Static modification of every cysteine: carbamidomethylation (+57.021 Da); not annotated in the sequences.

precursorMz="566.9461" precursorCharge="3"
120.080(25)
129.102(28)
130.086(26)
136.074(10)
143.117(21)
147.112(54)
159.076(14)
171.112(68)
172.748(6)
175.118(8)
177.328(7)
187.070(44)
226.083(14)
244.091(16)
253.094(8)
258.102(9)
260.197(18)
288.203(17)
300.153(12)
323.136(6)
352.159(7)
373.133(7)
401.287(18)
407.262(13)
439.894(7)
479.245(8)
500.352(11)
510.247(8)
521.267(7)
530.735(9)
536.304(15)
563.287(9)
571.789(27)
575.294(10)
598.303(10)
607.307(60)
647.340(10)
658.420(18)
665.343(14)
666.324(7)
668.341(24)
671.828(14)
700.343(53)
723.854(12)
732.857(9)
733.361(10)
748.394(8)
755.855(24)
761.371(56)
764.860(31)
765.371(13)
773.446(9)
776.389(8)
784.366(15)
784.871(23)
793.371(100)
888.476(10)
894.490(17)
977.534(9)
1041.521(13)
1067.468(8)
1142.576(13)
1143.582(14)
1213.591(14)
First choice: LGEGEATM[+15.9949]TKEEFLK - 99%
Modifications: oxidation on M8 | Chemical formula: C73H119N17O27S | Precursor error: -1.0 ppm | Intensity explained: 78% | From protein: PX domain-containing protein (snx-6, D9PTP5) | Taxon: Caenorhabditis elegans
Fragment annotation: 120.080 -> immonium F; 129.102 -> y1-H2O; 130.086 -> y1-NH3; 143.117 -> a2; 147.112 -> y1; 159.076 -> internal GE-CO; 171.112 -> b2; 187.070 -> internal GE; 226.083 -> internal GEG-H2O; 244.091 -> internal GEG; 260.197 -> y2; 300.153 -> b3; 373.133 -> internal GEGE; 407.262 -> y3; 521.267 -> y8(2+); 536.304 -> y4; 571.789 -> y9(2+); 598.303 -> y10-H2O(2+); 607.307 -> y10(2+); 647.340 -> y5-H2O; 665.343 -> y5; 668.341 -> y12-CH4SO(2+); 671.828 -> y11(2+); 700.343 -> y12(2+); 732.857 -> y13-CH4SO(2+); 733.361 -> y13-CH4SO(2+) 13C; 755.855 -> y13-H2O(2+); 761.371 -> y14-CH4SO(2+); 764.860 -> y13(2+); 784.366 -> y14-H2O(2+); 784.871 -> y14-H2O(2+) 13C; 793.371 -> y14(2+); 894.490 -> y7; 1041.521 -> y8; 1142.576 -> y9; 1143.582 -> y9 13C; 1213.591 -> y10

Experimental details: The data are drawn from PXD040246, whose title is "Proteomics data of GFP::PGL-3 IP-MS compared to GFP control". The sample is from Caenorhabditis elegans. The peptides come from proteins digested with trypsin. Run on Orbitrap Exploris 480, fragmented with HCD.